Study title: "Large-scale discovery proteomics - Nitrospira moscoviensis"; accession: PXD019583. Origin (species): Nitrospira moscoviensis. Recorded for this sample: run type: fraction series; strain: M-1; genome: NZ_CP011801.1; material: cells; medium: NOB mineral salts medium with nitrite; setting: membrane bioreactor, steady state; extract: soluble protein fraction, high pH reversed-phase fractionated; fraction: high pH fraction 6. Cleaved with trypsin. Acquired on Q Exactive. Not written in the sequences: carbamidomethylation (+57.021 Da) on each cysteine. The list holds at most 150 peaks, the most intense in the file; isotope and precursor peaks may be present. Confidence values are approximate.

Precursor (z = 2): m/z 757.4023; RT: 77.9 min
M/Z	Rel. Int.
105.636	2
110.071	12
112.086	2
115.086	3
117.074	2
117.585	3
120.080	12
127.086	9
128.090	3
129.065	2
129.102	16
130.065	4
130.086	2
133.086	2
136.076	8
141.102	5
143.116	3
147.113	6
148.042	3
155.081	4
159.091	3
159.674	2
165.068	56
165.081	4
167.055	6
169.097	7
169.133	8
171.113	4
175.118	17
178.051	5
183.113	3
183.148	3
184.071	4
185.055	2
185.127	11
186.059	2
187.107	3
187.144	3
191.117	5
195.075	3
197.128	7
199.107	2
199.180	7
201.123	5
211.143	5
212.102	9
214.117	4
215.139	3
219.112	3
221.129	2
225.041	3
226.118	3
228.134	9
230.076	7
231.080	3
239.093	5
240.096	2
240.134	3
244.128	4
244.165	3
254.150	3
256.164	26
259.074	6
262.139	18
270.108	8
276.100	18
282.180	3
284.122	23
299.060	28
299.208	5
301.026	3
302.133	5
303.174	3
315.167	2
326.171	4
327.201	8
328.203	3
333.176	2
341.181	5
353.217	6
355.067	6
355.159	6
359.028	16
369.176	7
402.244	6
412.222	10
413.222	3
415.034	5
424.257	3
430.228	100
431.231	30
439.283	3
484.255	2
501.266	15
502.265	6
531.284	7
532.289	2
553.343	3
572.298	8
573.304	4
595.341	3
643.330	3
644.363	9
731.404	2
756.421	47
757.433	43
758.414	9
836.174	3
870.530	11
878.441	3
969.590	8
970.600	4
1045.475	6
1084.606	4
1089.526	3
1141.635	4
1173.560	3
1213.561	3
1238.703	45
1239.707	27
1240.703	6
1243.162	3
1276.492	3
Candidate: M[Oxidation]QPGDVLLLENLR (99%)
Mods: oxidation on M1
Monoisotopic mass: 1512.7970 Da
Intensity explained: 18%
Ions assigned:
ion	m/z
y11	1238.703
y11 M+1	1239.707
b2	276.100
y1	175.118
y7	870.530
b2-CH4SO	212.102
y5	644.363
y8	969.590
y4	531.284
y11 M+2	1240.703
y3	402.244
b2-NH3	259.074
y9	1084.606
y8 M+1	970.600
y10	1141.635
y4 M+1	532.289
immonium R-NH3	112.086